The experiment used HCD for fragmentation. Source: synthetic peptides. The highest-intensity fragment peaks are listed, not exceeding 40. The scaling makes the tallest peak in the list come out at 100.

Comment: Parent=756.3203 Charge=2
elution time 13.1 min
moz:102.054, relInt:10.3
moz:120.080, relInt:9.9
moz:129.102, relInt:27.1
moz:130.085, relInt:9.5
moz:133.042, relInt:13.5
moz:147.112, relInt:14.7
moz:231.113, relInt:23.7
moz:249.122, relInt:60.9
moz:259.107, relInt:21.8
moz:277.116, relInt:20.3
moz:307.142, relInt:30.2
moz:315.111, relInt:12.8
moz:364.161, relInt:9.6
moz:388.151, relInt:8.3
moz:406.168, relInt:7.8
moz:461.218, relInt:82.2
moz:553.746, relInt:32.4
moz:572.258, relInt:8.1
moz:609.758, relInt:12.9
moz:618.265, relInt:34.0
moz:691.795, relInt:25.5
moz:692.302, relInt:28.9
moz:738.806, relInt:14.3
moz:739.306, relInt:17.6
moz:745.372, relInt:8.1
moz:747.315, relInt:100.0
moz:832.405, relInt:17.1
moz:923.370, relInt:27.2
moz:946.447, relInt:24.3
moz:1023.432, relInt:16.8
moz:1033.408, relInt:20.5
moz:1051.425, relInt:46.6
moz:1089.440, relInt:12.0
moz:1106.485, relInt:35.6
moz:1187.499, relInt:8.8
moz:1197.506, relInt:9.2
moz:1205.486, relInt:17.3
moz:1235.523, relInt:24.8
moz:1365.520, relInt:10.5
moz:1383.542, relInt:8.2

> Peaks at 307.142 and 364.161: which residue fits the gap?
Gap of 57.019 observed, consistent with residue mass 57.021 for glycine (G).

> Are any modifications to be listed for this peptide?
Yes, record carbamidomethylation on C4 and carbamidomethylation on C11.

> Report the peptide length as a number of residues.
The peptide is 12 residues long.

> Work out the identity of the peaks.
102.054 is a1; 120.080 is immonium F; 129.102 is y1-18; 130.085 is y1-17; 133.042 is immonium C(cam); 147.112 is y1; 249.122 is a2; 259.107 is b2-18; 277.116 is b2; 307.142 is y2; 315.111 is PGC(cam) internal; 364.161 is y3; 388.151 is b3-18; 406.168 is b3; 461.218 is y4; 553.746 is y9^2; 572.258 is y5-17; 609.758 is y10-17^2; 618.265 is y10^2; 691.795 is y11^2; 692.302 is y11^2 M+1; 745.372 is y6; 747.315 is p-18^2; 832.405 is y7; 923.370 is b7; 946.447 is y8; 1023.432 is a8; 1033.408 is b8-18; 1051.425 is b8; 1089.440 is y9-17; 1106.485 is y9; 1187.499 is b10-18; 1205.486 is b10; 1235.523 is y10; 1365.520 is b11

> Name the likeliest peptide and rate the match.
EFEC(cam)NSRQPGC(cam)K (confidence 0.99)